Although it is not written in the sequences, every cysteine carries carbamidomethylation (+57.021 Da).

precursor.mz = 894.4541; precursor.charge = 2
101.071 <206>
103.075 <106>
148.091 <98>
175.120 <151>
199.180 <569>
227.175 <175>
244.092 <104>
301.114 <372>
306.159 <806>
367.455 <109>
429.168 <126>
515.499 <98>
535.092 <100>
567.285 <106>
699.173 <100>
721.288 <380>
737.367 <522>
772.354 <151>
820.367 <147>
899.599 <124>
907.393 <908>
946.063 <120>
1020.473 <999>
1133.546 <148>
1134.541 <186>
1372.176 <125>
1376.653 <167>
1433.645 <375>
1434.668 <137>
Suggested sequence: LIQGDQILSVNGEDMR (99%)
PTMs: none
Chemical formula: C74H126N22O27S
Calculated monoisotopic mass: 1786.8883 Da
Share of listed intensity explained: 77%
Backbone bonds with an ion: 10 of 15
Source protein: InaD-like protein (PATJ, Q8NI35)
Taxon: Homo sapiens
Neutral mass: 1786.894 Da
Order taken from the database: D5-Q6, N11-D14
Annotated peaks:
175.120  y1 +R
306.159  y2 +M
721.288  y6
820.367  y7 +V
907.393  y8 +S
1020.473  y9 +L
1133.546  y10 +I
567.285  y10²⁺
1376.653  y12 +DQ
1433.645  y13 +G
227.175  b2 +LI
772.354  y14-H2O²⁺
199.180  a2
244.092  int(DQ)
301.114  int(QGD)
101.071  imm. Q
1134.541  y10 isotope

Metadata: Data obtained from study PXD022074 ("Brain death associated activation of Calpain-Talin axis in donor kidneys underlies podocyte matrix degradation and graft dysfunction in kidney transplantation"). Source organism: Homo sapiens. Experimental condition: run type: fraction series; material: kidney cortex biopsy, pooled; fraction: gel slice 05. For digestion, trypsin was used. The mass spectrometer used for acquisition was Q Exactive HF.